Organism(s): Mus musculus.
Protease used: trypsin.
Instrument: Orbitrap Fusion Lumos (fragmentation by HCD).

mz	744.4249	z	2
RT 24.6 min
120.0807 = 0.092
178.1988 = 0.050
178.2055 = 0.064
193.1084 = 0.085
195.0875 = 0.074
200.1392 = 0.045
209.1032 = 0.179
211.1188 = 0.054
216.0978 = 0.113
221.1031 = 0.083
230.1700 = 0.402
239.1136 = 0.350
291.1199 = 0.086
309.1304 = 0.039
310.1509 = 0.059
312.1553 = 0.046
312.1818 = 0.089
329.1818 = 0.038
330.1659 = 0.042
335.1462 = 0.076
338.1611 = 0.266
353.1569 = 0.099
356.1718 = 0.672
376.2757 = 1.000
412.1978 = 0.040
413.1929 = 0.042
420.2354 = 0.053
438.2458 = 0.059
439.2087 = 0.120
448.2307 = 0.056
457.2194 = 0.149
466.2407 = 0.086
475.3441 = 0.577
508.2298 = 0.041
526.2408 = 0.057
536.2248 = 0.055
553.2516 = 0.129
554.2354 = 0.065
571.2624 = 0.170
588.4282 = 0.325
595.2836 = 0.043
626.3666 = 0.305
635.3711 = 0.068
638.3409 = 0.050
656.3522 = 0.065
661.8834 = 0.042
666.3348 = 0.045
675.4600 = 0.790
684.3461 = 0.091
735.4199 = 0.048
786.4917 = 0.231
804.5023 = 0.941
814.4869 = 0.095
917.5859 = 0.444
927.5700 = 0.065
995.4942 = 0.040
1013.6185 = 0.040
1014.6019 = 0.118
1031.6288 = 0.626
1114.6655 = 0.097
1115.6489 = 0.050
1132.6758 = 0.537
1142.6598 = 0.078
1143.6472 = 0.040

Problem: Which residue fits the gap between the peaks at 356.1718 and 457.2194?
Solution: Delta = 101.0476; match: threonine (T) (residue mass 101.0477).

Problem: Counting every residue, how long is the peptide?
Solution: 11 residues in total.

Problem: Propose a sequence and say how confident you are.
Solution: FAHTNIESLVK(tmt)
P(correct): 99%

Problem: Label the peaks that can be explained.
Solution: 120.0807 is F immonium; 209.1032 is internal-AH; 211.1188 is internal-HT-CO; 216.0978 is internal-TN; 221.1031 is internal-HT-H2O; 230.1700 is tag ion; 239.1136 is internal-HT; 310.1509 is internal-AHT; 312.1553 is internal-IES-H2O; 329.1818 is internal-TNI; 330.1659 is internal-IES; 335.1462 is internal-HTN-H2O; 338.1611 is b3-H2O; 353.1569 is internal-HTN; 356.1718 is b3; 376.2757 is y1; 439.2087 is b4-H2O; 457.2194 is b4; 466.2407 is internal-HTNI; 475.3441 is y2; 553.2516 is b5-H2O; 554.2354 is b5-NH3; 571.2624 is b5; 588.4282 is y3; 626.3666 is y9-H2O^2; 635.3711 is y9^2; 656.3522 is a6; 661.8834 is y10-H2O^2; 666.3348 is b6-H2O; 675.4600 is y4; 684.3461 is b6; 735.4199 is p-H2O^2; 786.4917 is y5-H2O; 804.5023 is y5; 917.5859 is y6; 995.4942 is b9-H2O; 1013.6185 is y7-H2O; 1014.6019 is y7-NH3; 1031.6288 is y7; 1114.6655 is y8-H2O; 1115.6489 is y8-NH3; 1132.6758 is y8

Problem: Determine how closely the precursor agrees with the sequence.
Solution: By calculation the m/z is 744.4246, which means an error of +0.4 ppm.

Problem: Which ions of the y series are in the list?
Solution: y1, y2, y3, y4, y5, y6, y7, y8 and y9.

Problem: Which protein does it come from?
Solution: Protein disulfide-isomerase A3 (Pdia3, P27773), residues 184 to 194.